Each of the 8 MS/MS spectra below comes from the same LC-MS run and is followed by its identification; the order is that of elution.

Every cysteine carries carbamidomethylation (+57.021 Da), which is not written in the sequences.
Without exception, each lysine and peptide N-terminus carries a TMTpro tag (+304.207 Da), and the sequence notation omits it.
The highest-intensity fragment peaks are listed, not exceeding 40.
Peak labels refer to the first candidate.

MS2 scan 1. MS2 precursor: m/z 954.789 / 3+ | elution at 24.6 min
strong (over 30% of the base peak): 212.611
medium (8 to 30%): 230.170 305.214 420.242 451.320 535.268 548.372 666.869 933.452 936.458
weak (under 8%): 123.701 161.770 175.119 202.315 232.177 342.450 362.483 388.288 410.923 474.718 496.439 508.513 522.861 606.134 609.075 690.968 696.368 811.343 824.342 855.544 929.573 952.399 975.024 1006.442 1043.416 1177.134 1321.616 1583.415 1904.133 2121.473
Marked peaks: 451.320 = y1+ +K, 548.372 = y2+ +P, 929.573 = y7+, 666.869 = y10++ +SCR, 420.242 = b1+ +D, 535.268 = b2+ +D, 824.342 = b4+ +CE, 952.399 = b5+ +Q, 933.452 = prec-CH4SO+++, 305.214 = tag ion
Possible peptides: {"DDCEQM(+15.99)TGLCSCRPGVAGPK": "90%"}
Neutral mass: 2861.345 Da

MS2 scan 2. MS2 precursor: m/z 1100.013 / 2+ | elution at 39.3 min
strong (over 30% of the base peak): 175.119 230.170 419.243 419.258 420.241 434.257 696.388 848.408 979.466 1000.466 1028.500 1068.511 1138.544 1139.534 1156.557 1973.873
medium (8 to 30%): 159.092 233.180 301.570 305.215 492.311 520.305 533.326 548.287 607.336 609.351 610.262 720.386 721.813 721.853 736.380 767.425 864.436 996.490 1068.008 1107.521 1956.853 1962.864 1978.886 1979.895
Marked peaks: 175.119 = y1+ +R, 419.243 = y3+ +MI, 548.287 = y4+ +E, 848.408 = y7+ +GGW, 419.258 = b1+ +N, 520.305 = b2+ +T, 607.336 = b3+ +S, 736.380 = b4+ +E, 864.436 = b5+ +Q, 979.466 = b6+ +D, 1107.521 = b7+ +Q, 1028.500 = y9-CH4SO+, 1156.557 = y10-CH4SO+, 492.311 = a2+, 1068.008 = prec-CH4SO++, 159.092 = imm. W, 305.215 = tag ion, 1068.511 = prec-CH4SO++ isotope
Possible peptides: {"NTSEQDQPM(+15.99)GGWEMIR": "99%"}
Neutral mass: 2198.011 Da

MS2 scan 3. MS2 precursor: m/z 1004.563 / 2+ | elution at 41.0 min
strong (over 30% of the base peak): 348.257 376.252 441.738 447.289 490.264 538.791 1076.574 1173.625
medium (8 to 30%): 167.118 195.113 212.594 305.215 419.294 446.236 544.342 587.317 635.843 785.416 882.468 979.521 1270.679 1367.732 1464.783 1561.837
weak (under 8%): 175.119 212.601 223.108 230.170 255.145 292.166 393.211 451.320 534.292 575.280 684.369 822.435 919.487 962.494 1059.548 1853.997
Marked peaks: 175.119 = y1+ +R, 446.236 = y4+ +SSP, 575.280 = y5+ +E, 785.416 = y7+ +PL, 882.468 = y8+ +P, 441.738 = y8++, 979.521 = y9+ +P, 490.264 = y9++, 1076.574 = y10+ +P, 538.791 = y10++, 1173.625 = y11+ +P, 587.317 = y11++, 1270.679 = y12+ +P, 635.843 = y12++, 1367.732 = y13+ +P, 684.369 = y13++, 1464.783 = y14+ +P, 1561.837 = y15+ +P, 376.252 = b1+ +A, 447.289 = b2+ +A, 544.342 = b3+ +P, 255.145 = y2-NH3+, 962.494 = y9-NH3+, 1059.548 = y10-NH3+, 348.257 = a1+, 419.294 = a2+, 167.118 = internal PP-CO, 195.113 = internal PP, 292.166 = internal PPP, 534.292 = internal PPPLE, 305.215 = tag ion
Possible peptides: {"AAPPPPPPPPPLESSPR": "99%"}
Neutral mass: 2007.111 Da

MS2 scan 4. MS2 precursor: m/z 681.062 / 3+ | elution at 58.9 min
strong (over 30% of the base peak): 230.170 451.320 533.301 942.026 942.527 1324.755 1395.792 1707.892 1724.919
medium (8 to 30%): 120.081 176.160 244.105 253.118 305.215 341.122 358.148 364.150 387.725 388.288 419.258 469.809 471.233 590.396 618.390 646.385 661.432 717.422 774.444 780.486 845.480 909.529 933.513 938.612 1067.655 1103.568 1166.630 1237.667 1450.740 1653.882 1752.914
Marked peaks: 451.320 = y1+ +K, 938.612 = y5+, 469.809 = y5++, 1067.655 = y6+ +E, 1324.755 = y9+ +GAE, 1395.792 = y10+ +A, 419.258 = b1+ +N, 533.301 = b2+ +N, 646.385 = b3+ +L, 717.422 = b4+ +A, 774.444 = b5+ +G, 845.480 = b6+ +A, 1103.568 = b8+ +EE, 590.396 = y2-NH3+, 661.432 = y3-NH3+, 618.390 = a3+, 120.081 = imm. F, 305.215 = tag ion
Possible peptides: {"NNLAGAEELFARK": "99%"}
Neutral mass: 2040.164 Da

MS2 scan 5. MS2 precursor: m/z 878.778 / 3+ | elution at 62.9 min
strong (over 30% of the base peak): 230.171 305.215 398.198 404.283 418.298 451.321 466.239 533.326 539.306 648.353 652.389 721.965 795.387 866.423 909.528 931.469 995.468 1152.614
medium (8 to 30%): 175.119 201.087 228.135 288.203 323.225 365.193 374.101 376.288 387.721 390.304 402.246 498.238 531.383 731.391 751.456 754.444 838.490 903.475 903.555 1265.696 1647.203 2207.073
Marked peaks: 175.119 = y1+ +R, 288.203 = y2+ +L, 402.246 = y3+ +N, 539.306 = y4+ +H, 652.389 = y5+ +L, 751.456 = y6+ +V, 838.490 = y7+ +S, 909.528 = y8+ +A, 1152.614 = y10+ +NE, 1265.696 = y11+ +L, 404.283 = b1+ +V, 533.326 = b2+ +E, 648.353 = b3+ +D, 795.387 = b4+ +M(+15.99), 866.423 = b5+ +A, 995.468 = b6+ +E, 731.391 = b4-CH4SO+, 931.469 = b6-CH4SO+, 376.288 = a1+, 201.087 = internal AE, 228.135 = internal LN, 365.193 = internal LHN, 305.215 = tag ion
Possible peptides: {"VEDM(+15.99)AELTCLNEASVLHNLR": "99%"}
Neutral mass: 2633.312 Da

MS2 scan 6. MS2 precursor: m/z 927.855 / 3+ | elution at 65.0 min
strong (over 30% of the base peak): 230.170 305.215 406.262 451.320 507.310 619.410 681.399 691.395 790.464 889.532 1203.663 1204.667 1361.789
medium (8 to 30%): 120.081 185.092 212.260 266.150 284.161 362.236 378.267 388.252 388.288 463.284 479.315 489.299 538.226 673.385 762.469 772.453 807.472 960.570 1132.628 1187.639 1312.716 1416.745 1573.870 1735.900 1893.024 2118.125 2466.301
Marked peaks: 451.320 = y1+ +K, 619.410 = y3+ +PA, 807.472 = y5+ +GM, 1361.789 = y10+, 681.399 = y10++, 1573.870 = y12+ +PD, 1893.024 = y15+ +AFT, 406.262 = b1+ +T, 507.310 = b2+ +T, 691.395 = b4+ +PS, 790.464 = b5+ +V, 889.532 = b6+ +V, 960.570 = b7+ +A, 489.299 = b2-H2O+, 673.385 = b4-H2O+, 772.453 = b5-H2O+, 378.267 = a1+, 479.315 = a2+, 762.469 = a5+, 185.092 = internal PS, 266.150 = internal PSV-H2O, 284.161 = internal PSV, 120.081 = imm. F, 305.215 = tag ion
Possible peptides: {"TTPSVVAFTPDGERLVGMPAK": "99%"}
Neutral mass: 2780.543 Da

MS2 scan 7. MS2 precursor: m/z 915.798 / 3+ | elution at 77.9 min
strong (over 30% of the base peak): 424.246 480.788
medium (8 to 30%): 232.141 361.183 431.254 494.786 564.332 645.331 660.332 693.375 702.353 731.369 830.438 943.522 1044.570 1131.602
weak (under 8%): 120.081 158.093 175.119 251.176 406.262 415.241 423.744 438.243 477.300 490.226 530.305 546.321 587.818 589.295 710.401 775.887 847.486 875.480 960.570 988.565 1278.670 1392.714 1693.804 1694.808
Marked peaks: 175.119 = y1+ +R, 232.141 = y2+ +G, 361.183 = y3+ +E, 490.226 = y4+ +E, 589.295 = y5+ +V, 660.332 = y6+ +A, 731.369 = y7+ +A, 830.438 = y8+ +V, 943.522 = y9+ +I, 1044.570 = y10+ +T, 1131.602 = y11+ +S, 1278.670 = y12+ +F, 1392.714 = y13+ +N, 1693.804 = y16+ +ADD, 406.262 = b1+ +T, 477.300 = b2+ +A, 564.332 = b3+ +S, 693.375 = b4+ +E, 158.093 = y1-NH3+, 546.321 = b3-H2O+, 875.480 = b6-CH4SO+, 988.565 = b7-CH4SO+, 120.081 = imm. F, 1694.808 = y16+ isotope
Possible peptides: {"TASEM(+15.99)VLADDNFSTIVAAVEEGR": "90%"}
Neutral mass: 2744.372 Da

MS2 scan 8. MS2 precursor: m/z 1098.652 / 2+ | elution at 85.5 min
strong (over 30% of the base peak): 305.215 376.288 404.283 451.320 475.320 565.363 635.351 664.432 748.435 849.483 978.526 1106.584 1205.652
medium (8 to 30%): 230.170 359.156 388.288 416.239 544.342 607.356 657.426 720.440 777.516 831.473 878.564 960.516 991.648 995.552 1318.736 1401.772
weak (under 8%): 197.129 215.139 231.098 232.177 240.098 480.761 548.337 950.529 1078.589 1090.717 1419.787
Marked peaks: 451.320 = y1+ +K, 565.363 = y2+ +N, 664.432 = y3+ +V, 777.516 = y4+ +L, 878.564 = y5+ +T, 991.648 = y6+ +L, 1090.717 = y7+ +V, 404.283 = b1+ +V, 475.320 = b2+ +A, 635.351 = b3+ +C, 748.435 = b4+ +I, 849.483 = b5+ +T, 978.526 = b6+ +E, 1106.584 = b7+ +Q, 1205.652 = b8+ +V, 1318.736 = b9+ +L, 1419.787 = b10+ +T, 548.337 = y2-NH3+, 831.473 = b5-H2O+, 960.516 = b6-H2O+, 1401.772 = b10-H2O+, 376.288 = a1+, 607.356 = a3+, 720.440 = a4+, 950.529 = a6+, 1078.589 = a7+, 197.129 = internal IT-H2O, 215.139 = internal IT, 231.098 = internal TE, 359.156 = internal TEQ, 305.215 = tag ion
Possible peptides: {"VACITEQVLTLVNK": "99%"}
Neutral mass: 2195.289 Da

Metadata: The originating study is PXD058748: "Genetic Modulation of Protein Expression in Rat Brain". Sample organism: Rattus norvegicus. Experimental condition: material: whole brain. Protease for the digest: trypsin. Data were collected with HCD fragmentation on Orbitrap Fusion.